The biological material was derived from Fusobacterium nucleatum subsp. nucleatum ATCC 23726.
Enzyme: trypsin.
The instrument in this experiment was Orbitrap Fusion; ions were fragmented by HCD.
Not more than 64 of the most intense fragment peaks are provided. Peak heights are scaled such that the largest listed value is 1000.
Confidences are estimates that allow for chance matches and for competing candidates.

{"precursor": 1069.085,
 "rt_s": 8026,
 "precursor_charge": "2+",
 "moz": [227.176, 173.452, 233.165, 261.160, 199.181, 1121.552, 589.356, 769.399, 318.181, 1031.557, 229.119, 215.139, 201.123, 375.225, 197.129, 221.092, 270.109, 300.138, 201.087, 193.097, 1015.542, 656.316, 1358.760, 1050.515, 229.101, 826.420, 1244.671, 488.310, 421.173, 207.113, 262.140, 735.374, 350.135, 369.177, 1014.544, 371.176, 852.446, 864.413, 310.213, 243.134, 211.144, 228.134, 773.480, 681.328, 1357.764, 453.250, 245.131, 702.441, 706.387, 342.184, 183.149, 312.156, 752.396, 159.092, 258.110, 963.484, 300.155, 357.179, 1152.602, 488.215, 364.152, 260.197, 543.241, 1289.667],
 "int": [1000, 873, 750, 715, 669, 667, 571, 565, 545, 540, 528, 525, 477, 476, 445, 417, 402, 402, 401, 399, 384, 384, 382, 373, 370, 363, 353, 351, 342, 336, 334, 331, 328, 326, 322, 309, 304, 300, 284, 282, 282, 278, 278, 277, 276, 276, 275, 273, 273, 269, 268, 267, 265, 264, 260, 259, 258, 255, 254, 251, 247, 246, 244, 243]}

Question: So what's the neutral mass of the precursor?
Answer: (m/z − 1.00728) × 2 = 2136.155 Da.

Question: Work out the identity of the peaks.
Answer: y2 = 262.140; y3 = 375.225; y4 = 488.310; y5 = 589.356; y6 = 702.441; y7 = 773.480; y9 = 1031.557; y11 = 1244.671; y12 = 1357.764; b2 = 261.160; b3 = 318.181; b6 = 681.328; y9-17 = 1014.544; a2 = 233.165; int. EAV = 300.155; int. GYE = 350.135; int. YEA = 364.152; int. GYEA = 421.173; y9-17 13C = 1015.542; y12 13C = 1358.760

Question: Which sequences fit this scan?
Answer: FLGYEAVLNVEEALTILDK
Conf.: high, 90%